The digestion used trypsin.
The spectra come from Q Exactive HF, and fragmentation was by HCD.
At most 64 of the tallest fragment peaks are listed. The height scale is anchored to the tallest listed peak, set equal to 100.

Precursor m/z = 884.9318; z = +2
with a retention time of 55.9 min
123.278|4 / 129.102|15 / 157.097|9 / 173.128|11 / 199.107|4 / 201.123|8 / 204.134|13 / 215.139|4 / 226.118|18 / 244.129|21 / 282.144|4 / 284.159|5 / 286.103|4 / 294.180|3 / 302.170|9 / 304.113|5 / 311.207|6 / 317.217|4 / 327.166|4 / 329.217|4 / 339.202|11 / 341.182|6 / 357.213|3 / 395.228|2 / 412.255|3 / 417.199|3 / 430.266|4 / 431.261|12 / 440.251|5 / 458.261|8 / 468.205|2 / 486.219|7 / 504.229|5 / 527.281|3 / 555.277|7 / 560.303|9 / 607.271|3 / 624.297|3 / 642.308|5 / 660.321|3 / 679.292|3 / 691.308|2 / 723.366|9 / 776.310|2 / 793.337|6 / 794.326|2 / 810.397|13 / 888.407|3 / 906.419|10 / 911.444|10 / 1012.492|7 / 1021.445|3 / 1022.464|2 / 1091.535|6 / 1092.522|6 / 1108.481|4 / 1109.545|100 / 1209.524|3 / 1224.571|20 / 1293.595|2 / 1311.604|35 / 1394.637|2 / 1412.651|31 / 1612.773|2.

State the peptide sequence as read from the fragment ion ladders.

Taking the precursor at m/z 884.9318 with its charge of 2+, we get a neutral mass of 1767.849 Da.

y ions in order from the C-terminus, measured from water plus a proton (19.018):
y2 204.134: +185.116 = a gap, perhaps G + K
y3 317.217: +113.083 = L/I
y4 431.261: +114.044 = N
y5 560.303: +129.042 = E
y6 723.366: +163.063 = Y
y7 810.397: +87.031 = S
y8 911.444: +101.047 = T
y9 1012.492: +101.048 = T
y10 1109.545: +97.053 = P
y11 1224.571: +115.026 = D
y12 1311.604: +87.033 = S
y13 1412.651: +101.047 = T
y15 1612.773: +200.122 = a gap, perhaps L/I + S, or T + V
Spacing between the final y ion and MH+: 156.08 = a gap, perhaps R, or G + V

b series, N-terminal end first, starting from the mass of a proton (1.007):
b? 157.097: +156.090 = a gap, perhaps R, or G + V
b? 244.129: +87.032 = S
b? 357.213: +113.084 = L/I
b? 458.261: +101.048 = T
b? 660.321: +202.060 = a gap, perhaps A + M, or D + S

What the steps support is [156.090]SLTSDPTTSYENL[185.116]; they leave the rest open. Read L as L or I.

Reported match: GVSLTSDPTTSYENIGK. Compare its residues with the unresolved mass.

GV weighs 156.090, for the gap of 156.090.
GK weighs 185.116, for the gap of 185.116.
Whole peptide: calculated 1767.853 Da, measured 1767.849.

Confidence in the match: firm, 99%
Peak assignments: y2 204.134, y3 317.217, y4 431.261, y5 560.303, y6 723.366, y7 810.397, y8 911.444, y9 1012.492, y10 1109.545, y10 2+ 555.277, y11 1224.571, y12 1311.604, y13 1412.651, y15 1612.773, b2 157.097, b3 244.129, b4 357.213, b5 458.261, b7 660.321, y10-H2O 1091.535, y10-NH3 1092.522, y12-H2O 1293.595, y13-H2O 1394.637, b3-H2O 226.118, b4-H2O 339.202, b5-H2O 440.251, b6-H2O 527.281, b7-H2O 642.308, a2 129.102, a4 329.217, a5 430.266, int(SL-CO) 173.128, int(PT) 199.107, int(SL) 201.123, int(LT) 215.139, int(SLT-H2O) 284.159, int(TSD-H2O) 286.103, int(SLT) 302.170, int(TSD) 304.113, int(LTSD) 417.199, int(PTTSYE) 679.292